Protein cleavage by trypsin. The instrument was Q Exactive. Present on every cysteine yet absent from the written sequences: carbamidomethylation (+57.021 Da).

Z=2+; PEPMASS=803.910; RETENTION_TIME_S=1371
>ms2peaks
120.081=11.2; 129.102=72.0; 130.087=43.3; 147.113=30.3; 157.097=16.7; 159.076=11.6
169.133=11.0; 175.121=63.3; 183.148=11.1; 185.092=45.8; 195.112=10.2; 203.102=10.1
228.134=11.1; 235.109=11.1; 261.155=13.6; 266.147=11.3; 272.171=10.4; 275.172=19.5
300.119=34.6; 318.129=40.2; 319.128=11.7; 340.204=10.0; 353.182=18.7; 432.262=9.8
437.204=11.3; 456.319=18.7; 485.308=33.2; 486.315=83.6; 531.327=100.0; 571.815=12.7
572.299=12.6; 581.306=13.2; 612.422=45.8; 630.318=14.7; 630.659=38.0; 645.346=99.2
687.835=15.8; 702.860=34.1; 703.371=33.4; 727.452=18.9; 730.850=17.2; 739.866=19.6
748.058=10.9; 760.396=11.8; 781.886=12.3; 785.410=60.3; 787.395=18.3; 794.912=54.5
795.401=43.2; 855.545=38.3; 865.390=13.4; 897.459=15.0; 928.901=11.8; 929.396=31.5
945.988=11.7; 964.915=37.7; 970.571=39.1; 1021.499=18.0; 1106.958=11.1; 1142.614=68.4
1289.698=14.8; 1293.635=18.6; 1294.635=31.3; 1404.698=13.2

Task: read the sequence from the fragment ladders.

The 2+ precursor ion, m/z 803.910, has neutral mass 1605.805 Da.

y series from the C-terminal end, starting value H2O + H+ (19.018):
y1 147.113: +128.095 = K
y(n) 456.319: +309.206 = a gap (residues unknown)
y(n) 612.422: +156.103 = R
y(n) 727.452: +115.030 = D
y(n) 855.545: +128.093 = K
y(n) 970.571: +115.026 = D
y(n) 1142.614: +172.043 = a gap consistent with D + G
y(n) 1289.698: +147.084 = F
The last y ion falls 317.11 short of MH+, which corresponds to a gap consistent with M + W

b-ion series, N-terminus onward, starting at 1.007 (a proton):
b2 203.102: +202.095 = a gap consistent with A + M, or T + T
b3 318.129: +115.027 = D

That gives [202.095 Da]DF[172.043 Da]DKDR[309.206 Da]K; these steps do not settle the rest.

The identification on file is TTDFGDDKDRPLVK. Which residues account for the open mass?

202.095 Da is TT, whose residues add up to 202.095.
172.043 Da is GD, whose residues add up to 172.048.
309.206 Da is PLV, whose residues add up to 309.205.
The whole peptide comes to 1605.800 Da, against 1605.805 measured.

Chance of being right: 0.99
Ions assigned:
120.08,F immonium
129.10,y1-H2O
130.09,y1-NH3
147.11,y1
185.09,b2-H2O
203.10,b2
300.12,b3-H2O
318.13,b3
456.32,y4
571.82,y10++
612.42,y5
645.35,y11++
702.86,y12++
727.45,y6
730.85,b13++
794.91,precursor-H2O++
795.40,precursor-NH3++
855.55,y7
970.57,y8
1142.61,y10
1289.70,y11
1404.70,y12